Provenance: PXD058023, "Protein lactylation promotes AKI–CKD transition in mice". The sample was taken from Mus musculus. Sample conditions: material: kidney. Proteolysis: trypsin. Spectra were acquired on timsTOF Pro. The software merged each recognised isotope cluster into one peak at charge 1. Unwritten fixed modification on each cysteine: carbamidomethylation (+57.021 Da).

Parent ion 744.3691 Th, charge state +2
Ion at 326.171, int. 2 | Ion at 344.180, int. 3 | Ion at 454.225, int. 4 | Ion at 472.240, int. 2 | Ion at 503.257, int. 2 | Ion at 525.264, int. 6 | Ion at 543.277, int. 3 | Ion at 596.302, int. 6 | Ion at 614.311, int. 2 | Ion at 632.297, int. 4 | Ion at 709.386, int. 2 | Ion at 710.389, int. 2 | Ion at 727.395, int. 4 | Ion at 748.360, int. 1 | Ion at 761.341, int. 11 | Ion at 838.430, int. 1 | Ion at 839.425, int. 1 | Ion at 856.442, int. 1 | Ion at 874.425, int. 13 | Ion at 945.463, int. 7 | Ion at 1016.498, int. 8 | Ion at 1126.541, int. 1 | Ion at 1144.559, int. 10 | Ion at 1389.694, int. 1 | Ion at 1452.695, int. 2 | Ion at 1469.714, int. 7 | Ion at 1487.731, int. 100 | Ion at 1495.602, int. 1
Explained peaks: 503.257 = y4, 632.297 = y5, 761.341 = y6, 874.425 = y7, 945.463 = y8, 1016.498 = y9, 1144.559 = y10, 344.180 = b2, 472.240 = b3, 543.277 = b4, 614.311 = b5, 727.395 = b6, 856.442 = b7, 1126.541 = y10-H2O, 326.171 = b2-H2O, 454.225 = b3-H2O, 525.264 = b4-H2O, 596.302 = b5-H2O, 709.386 = b6-H2O, 838.430 = b7-H2O, 1487.731 = prec
Interpretation: EK(+86.04)QAALEEEQAR - 90%
Molecular formula: C61H102N18O25
Calculated monoisotopic mass: 1486.7264 Da
Error: -1.8 ppm
Backbone bonds with an ion: 7 of 11
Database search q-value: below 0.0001
Stretches of unproven order: E1-K2, E9-R12